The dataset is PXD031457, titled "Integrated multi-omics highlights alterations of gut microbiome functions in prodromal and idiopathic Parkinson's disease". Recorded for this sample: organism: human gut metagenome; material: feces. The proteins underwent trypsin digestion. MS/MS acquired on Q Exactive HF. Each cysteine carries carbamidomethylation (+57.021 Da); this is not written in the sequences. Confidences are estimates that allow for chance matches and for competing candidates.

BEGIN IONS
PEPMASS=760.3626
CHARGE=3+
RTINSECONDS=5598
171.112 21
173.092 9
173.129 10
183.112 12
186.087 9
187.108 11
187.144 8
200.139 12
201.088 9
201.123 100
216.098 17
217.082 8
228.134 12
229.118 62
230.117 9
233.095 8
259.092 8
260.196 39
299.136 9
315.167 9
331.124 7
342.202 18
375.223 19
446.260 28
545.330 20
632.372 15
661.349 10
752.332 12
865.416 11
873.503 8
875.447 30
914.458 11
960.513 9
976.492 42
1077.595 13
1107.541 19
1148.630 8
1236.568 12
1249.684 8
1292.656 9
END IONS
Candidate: DLLSQTANAEEMTDSQVADIK, 0.99
Formula: C93H155N25O39S; Monoisotopic mass: 2278.0635 Da; Mass error: +1.1 ppm; Matched intensity: 76%; Bond coverage: 11 of 20; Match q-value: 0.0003; Measured neutral mass: 2278.066 Da
Ion assignments: 171.112 -> internal VA | 173.092 -> internal TA | 186.087 -> internal AN | 200.139 -> internal QV-CO | 201.088 -> internal AE | 201.123 -> a(2) | 216.098 -> internal SQ | 217.082 -> internal TD | 228.134 -> internal QV | 229.118 -> b(2) | 233.095 -> internal MT | 259.092 -> internal EE | 260.196 -> y(2) | 315.167 -> internal SQV | 331.124 -> internal DSQ | 342.202 -> b(3) | 375.223 -> y(3) | 446.260 -> y(4) | 545.330 -> y(5) | 875.447 -> y(8) | 914.458 -> b(9) | 976.492 -> y(9) | 1107.541 -> y(10) | 1236.568 -> y(11)